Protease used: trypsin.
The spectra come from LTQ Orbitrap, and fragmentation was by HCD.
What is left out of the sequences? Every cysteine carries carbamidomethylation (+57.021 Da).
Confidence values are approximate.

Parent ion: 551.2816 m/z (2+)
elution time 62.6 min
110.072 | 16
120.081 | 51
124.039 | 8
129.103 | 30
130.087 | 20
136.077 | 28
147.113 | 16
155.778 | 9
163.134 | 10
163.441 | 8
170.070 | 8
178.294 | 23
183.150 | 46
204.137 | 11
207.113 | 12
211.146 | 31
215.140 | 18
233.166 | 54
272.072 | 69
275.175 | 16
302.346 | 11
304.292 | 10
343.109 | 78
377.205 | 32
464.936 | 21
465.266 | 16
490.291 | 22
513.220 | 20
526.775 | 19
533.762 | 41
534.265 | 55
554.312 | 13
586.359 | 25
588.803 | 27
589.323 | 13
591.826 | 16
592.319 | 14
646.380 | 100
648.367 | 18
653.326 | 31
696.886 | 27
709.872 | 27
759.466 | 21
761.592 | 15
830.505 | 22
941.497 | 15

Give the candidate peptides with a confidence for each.
CQ[Ammonia-loss]ALGVITEK
Confidence: very likely, 90%
Competing matches: nothing close

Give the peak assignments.
y6 = 646.38, b3 = 343.11, b2 = 272.07, y3 = 377.21, y1-H2O = 129.10, y4 = 490.29, y8 = 830.51, y7 = 759.47, b5 = 513.22, y1-NH3 = 130.09, y1 = 147.11